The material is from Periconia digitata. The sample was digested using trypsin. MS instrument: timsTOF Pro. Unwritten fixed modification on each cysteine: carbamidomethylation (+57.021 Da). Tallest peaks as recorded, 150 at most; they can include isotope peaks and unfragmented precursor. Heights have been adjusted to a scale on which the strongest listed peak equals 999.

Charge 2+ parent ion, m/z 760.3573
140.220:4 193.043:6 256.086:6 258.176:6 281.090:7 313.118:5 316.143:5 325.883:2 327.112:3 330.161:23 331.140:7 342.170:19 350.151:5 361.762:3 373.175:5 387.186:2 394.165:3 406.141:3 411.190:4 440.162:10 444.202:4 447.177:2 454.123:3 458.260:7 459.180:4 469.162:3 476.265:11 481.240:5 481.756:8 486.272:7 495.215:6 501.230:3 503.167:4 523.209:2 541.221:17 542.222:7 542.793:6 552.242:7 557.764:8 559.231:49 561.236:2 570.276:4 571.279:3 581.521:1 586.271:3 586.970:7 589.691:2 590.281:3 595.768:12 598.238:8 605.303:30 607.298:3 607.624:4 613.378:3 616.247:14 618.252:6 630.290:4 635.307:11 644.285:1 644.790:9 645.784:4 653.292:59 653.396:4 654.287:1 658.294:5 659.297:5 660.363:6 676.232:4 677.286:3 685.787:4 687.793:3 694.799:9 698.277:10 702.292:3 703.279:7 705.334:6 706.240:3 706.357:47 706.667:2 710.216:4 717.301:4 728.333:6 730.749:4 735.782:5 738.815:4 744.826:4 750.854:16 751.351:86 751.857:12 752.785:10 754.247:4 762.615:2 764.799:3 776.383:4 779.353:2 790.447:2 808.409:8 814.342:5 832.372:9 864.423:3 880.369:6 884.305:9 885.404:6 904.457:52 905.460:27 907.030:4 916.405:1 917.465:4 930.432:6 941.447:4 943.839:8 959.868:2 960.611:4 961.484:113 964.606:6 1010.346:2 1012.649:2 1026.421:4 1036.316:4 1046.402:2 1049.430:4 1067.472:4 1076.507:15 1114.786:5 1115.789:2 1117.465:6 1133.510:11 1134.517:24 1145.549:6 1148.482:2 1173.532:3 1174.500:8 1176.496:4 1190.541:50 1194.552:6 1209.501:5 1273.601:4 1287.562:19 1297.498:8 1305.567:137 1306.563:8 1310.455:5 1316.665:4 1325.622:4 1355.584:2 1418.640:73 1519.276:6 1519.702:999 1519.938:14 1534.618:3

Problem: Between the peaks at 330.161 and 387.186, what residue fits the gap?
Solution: gap=57.025; residue=glycine (G); residue mass=57.021

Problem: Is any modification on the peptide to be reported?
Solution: Nope.

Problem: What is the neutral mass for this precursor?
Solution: With 1.00728 as the proton mass, (m/z − 1.00728) × 2 = 1518.700 Da.

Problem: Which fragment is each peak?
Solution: 476.265 [y4] | 605.303 [y5] | 706.357 [y6] | 904.457 [y8] | 961.484 [y9] | 481.240 [y9(2+)] | 1076.507 [y10] | 1133.510 [y11] | 1190.541 [y12] | 595.768 [y12(2+)] | 1305.567 [y13] | 653.292 [y13(2+)] | 1418.640 [y14] | 330.161 [b3] | 387.186 [b4] | 444.202 [b5] | 559.231 [b6] | 616.247 [b7] | 814.342 [b9] | 458.260 [y4-H2O] | 1173.532 [y12-NH3] | 1287.562 [y13-H2O] | 644.285 [y13-H2O(2+)] | 541.221 [b6-H2O] | 598.238 [b7-H2O] | 1026.421 [b11-H2O] | 1355.584 [b14-H2O] | 751.351 [prec-H2O(2+)] | 1519.702 [prec] | 542.222 [b6-H2O+i] | 751.857 [prec-H2O(2+)+i] | 905.460 [y8+i] | 1306.563 [y13+i]

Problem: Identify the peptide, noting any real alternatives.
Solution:
1) TLDGGDGPTTEESLK (confidence 0.99)

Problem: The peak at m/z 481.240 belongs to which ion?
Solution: The ion y9(2+) accounts for m/z 481.240: the last 9 residues (GPTTEESLK), charge 2+.

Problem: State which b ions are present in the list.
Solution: b3, b4, b5, b6, b7 and b9.

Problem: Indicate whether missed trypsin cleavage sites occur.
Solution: There are none.

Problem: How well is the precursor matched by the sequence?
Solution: By calculation the m/z is 760.3597, which means an error of -3.2 ppm.